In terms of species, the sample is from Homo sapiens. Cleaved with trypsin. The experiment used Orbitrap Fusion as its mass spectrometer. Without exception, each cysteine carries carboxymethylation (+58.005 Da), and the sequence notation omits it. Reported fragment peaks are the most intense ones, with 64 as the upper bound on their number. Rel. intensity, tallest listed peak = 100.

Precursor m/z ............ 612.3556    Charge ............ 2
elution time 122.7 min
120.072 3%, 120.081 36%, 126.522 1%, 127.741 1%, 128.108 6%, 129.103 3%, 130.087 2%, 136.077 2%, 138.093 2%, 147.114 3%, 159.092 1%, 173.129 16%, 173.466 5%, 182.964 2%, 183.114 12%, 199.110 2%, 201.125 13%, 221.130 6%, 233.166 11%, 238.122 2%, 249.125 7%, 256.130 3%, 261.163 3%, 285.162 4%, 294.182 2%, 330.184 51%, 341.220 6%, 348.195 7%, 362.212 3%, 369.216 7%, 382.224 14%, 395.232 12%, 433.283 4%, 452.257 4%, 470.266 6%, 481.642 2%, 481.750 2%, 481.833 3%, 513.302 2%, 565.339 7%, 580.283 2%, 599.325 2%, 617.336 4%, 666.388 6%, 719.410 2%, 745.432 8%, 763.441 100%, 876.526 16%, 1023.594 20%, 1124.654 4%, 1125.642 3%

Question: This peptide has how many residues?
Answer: A total of 11 residues.

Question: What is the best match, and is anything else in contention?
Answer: VTFLPTGITFK [0.99]

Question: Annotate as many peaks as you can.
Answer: 147.114 (y1); 294.182 (y2); 395.232 (y3); 565.339 (y5); 666.388 (y6); 763.441 (y7); 382.224 (y7^2); 876.526 (y8); 1023.594 (y9); 1124.654 (y10); 201.125 (b2); 348.195 (b3); 129.103 (y1-18); 130.087 (y1-17); 745.432 (y7-18); 183.114 (b2-18); 330.184 (b3-18); 173.129 (a2); 199.110 (int. PT); 221.130 (int. TF-28); 233.166 (int. FL-28); 238.122 (int. PTG-18); 249.125 (int. TF); 256.130 (int. PTG); 261.163 (int. FL); 362.212 (int. TFL); 369.216 (int. LPTG); 470.266 (int. PTGIT); 617.336 (int. PTGITF); 120.081 (F immonium)

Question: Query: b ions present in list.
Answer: b2 and b3.

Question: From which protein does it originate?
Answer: Junctional adhesion molecule A (F11R, Q9Y624), residues 87 to 97.

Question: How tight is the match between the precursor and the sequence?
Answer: Error +0.4 ppm vs. calculated m/z 612.3554.